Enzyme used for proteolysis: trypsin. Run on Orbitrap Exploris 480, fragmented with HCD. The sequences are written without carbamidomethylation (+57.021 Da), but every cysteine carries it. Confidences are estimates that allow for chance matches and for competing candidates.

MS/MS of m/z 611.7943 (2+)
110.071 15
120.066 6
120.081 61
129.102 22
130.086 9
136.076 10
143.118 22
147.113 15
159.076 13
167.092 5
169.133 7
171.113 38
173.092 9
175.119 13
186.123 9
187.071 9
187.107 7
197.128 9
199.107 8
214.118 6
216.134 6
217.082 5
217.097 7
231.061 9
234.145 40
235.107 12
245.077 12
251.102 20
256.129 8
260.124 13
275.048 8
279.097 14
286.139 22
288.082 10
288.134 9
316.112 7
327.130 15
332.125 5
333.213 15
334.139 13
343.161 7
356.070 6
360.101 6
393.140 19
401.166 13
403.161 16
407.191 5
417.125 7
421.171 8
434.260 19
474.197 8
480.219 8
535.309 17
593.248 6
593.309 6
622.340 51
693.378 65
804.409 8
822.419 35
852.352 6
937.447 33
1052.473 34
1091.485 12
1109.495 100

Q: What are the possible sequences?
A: LGDDEASTTVSK (0.99)

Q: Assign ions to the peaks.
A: 129.102 -> y1-H2O, 130.086 -> y1-NH3, 143.118 -> a2, 147.113 -> y1, 159.076 -> internal AS, 171.113 -> b2, 187.107 -> internal VS, 216.134 -> y2-H2O, 217.082 -> internal DE-CO, 231.061 -> internal DD, 234.145 -> y2, 245.077 -> internal DE, 260.124 -> internal AST, 286.139 -> b3, 288.082 -> internal GDD, 316.112 -> internal DEA, 333.213 -> y3, 360.101 -> internal DDE, 401.166 -> b4, 417.125 -> internal GDDE, 434.260 -> y4, 535.309 -> y5, 622.340 -> y6, 693.378 -> y7, 804.409 -> y8-H2O, 822.419 -> y8, 937.447 -> y9, 1052.473 -> y10, 1091.485 -> y11-H2O, 1109.495 -> y11

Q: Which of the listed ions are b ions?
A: b2, b3 and b4.

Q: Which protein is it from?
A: Rhodopsin (RHO, P02699), residues 328 to 339.